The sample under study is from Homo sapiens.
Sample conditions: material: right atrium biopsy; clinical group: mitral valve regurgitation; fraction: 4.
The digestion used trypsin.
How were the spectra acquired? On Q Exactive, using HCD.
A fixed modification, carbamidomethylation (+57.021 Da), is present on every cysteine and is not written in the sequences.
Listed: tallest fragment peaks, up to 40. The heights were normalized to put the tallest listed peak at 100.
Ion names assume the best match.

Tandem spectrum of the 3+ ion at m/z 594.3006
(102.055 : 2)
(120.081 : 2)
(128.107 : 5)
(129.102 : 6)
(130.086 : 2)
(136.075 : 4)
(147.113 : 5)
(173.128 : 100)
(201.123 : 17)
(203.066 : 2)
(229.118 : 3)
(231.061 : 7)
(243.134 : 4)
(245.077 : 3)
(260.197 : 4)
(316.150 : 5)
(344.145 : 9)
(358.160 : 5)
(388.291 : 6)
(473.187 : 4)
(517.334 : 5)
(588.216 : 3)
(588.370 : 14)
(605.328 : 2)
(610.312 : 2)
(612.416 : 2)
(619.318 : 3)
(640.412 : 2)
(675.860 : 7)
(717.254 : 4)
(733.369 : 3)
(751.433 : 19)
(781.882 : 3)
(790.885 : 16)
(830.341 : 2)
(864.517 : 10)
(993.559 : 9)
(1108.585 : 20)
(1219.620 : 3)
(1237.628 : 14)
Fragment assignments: 147.113 is y1 +K, 260.197 is y2 +L, 388.291 is y3 +K, 517.334 is y4 +Q(+0.98), 588.370 is y5 +A, 751.433 is y6 +Y, 864.517 is y7 +L, 993.559 is y8 +E, 1108.585 is y9 +D, 1237.628 is y10 +E, 619.318 is y10(2+), 675.860 is y11(2+) +L, 733.369 is y12(2+) +D, 790.885 is y13(2+) +D, 201.123 is b2 +SI, 316.150 is b3 +D, 129.102 is y1-H2O, 130.086 is y1-NH3, 1219.620 is y10-H2O, 610.312 is y10-H2O(2+), 781.882 is y13-H2O(2+), 173.128 is a2, 203.066 is internal-DD-CO, 229.118 is internal-ID, 231.061 is internal-DD, 243.134 is internal-LE, 245.077 is internal-ED, 344.145 is internal-IDD, 358.160 is internal-DLE, 473.187 is internal-DDLE, 102.055 is imm(E), 136.075 is imm(Y)
Suggested sequence: SIDDLEDELYAQ(+0.98)KLK 99%
Mods: deamidation on Q12 | Calculated mass: 1779.8778 Da | Precursor mass error: +1.2 ppm | Bond coverage: 13 of 14 | Species: Homo sapiens | Order taken from the database: S1-I2